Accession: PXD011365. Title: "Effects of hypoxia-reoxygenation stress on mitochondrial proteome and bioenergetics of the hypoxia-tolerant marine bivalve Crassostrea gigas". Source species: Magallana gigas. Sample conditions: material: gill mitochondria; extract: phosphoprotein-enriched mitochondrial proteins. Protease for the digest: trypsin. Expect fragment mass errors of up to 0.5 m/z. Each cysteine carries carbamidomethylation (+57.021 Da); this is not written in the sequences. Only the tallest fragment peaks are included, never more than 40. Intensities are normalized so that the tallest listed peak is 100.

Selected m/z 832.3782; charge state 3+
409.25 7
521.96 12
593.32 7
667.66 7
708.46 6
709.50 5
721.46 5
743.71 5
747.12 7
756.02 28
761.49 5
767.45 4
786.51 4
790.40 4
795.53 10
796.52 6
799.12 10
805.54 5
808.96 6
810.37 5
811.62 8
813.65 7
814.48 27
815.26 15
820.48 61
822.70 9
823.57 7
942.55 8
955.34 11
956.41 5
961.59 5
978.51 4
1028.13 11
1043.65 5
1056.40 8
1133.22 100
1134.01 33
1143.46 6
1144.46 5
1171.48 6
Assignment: QTPLGYREDQYSTCSDAIFSR picked at isotope +1
Confidence: weak
Lower-ranked matches: Q[+0.9840]TPLGYREDQYSTCSDAIFSR (very weak); QTPLGYREDQ[+0.9840]YSTCSDAIFSR (very weak)
Protein's organism: Magallana gigas | Measured neutral mass: 2494.113 Da (M+1 peak)
Fragment assignments (top candidate): y19^2+ = 1133.22 | y19^3+ = 756.02 | b9-H2O^2+ or y4 = 521.96 | y17^2+ = 1028.13 | y8 = 955.34 | y7 = 795.53 | b16-H2O^2+ = 942.55 | y9 = 1056.40 | y3 = 409.25 | y5 = 593.32 | y6 = 708.46 | b10-NH3 = 1171.48 | y7 iso1 = 796.52 | y10 = 1143.46 | y8 iso1 = 956.41 | y10 iso1 = 1144.46